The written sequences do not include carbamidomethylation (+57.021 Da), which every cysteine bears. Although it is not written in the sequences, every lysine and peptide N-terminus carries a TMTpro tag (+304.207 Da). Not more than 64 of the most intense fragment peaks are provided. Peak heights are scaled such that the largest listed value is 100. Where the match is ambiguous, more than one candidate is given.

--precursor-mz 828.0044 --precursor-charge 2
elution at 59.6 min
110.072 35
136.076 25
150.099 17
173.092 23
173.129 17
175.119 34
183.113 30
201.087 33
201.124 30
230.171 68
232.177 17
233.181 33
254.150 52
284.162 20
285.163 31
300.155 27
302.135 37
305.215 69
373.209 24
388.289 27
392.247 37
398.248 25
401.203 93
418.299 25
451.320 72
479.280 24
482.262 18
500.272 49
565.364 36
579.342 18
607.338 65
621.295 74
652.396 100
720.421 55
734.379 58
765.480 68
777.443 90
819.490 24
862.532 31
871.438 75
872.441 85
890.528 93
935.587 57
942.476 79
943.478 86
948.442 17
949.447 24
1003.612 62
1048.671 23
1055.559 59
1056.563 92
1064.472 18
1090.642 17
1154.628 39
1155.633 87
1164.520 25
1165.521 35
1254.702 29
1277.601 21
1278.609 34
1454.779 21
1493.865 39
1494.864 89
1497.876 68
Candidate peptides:
  SSQLGIISNK (prob. 0.99)
Monoisotopic mass: 1653.9911 Da | Precursor mass error: +1.9 ppm | Source protein: Nonsense-mediated mRNA decay factor SMG7 (SMG7, Q92540) | Residues: 123-132 | Organism: Homo sapiens | Observed mass: 1653.994 Da | Order not shown by the fragments: none
Peak identities: y1 451.320, y2 565.364, y3 652.396, y4 765.480, y6 935.587, y7 1048.671, b1 392.247, b2 479.280, b3 607.338, b4 720.421, b5 777.443, b6 890.528, b7 1003.612, b8 1090.642, a3 579.342, a6 862.532, precursor-17(2+) 819.490, intact tag 305.215

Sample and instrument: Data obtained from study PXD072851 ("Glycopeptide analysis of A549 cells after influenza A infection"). Sample conditions: organism: Homo sapiens; influenza A virus; strain: A549; material: cells; fraction: F14. Proteolysis was carried out with trypsin. The fragmentation method was HCD.